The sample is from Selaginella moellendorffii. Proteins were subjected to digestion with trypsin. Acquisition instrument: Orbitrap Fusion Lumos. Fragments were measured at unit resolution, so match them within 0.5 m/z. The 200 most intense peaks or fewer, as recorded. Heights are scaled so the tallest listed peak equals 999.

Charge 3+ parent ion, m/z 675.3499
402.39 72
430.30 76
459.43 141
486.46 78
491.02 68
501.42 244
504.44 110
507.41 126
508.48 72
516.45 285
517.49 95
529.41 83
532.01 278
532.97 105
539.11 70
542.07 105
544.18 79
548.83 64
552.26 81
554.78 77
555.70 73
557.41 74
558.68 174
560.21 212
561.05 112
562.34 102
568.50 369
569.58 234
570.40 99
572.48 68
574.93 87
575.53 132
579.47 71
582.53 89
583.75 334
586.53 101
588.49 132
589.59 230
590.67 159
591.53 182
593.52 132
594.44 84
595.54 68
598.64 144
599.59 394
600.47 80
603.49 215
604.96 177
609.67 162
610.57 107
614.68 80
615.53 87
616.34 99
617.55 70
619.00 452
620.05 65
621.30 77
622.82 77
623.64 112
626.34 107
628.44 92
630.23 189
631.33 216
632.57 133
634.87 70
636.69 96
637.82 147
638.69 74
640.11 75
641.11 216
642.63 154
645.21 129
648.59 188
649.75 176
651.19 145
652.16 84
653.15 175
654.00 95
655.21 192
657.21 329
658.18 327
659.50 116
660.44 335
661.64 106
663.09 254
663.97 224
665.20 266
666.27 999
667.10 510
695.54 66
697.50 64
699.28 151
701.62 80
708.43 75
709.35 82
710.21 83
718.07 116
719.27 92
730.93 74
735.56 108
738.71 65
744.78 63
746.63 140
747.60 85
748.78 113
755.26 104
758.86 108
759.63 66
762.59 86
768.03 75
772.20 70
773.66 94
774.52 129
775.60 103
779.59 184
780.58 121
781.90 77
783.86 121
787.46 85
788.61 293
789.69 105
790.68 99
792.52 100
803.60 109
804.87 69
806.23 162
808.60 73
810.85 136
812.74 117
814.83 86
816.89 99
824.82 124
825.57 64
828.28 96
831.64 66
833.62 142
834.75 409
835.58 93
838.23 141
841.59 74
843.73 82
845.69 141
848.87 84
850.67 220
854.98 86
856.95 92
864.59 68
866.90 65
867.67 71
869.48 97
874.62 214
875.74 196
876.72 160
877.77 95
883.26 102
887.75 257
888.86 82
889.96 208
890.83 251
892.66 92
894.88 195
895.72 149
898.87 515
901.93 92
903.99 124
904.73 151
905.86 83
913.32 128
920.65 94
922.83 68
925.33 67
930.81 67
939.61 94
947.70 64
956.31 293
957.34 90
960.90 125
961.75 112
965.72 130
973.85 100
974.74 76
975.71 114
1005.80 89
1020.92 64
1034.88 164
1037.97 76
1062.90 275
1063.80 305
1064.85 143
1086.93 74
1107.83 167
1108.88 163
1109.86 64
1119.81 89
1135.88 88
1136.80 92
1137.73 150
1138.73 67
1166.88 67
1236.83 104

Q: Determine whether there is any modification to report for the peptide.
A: None to report.

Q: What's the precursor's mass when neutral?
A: 2023.028 Da, where the mass equals 3 times (m/z − 1.00728).

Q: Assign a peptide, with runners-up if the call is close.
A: LDQGDVVDHSAVLSELQAK
Confidence: confident

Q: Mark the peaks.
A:
y4: 459.43
y17(3+): 599.59
b12(2+): 619.00
y16(2+): 834.75
y17(2+): 898.87
b18(2+): 939.61

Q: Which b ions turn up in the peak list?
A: b12 and b18.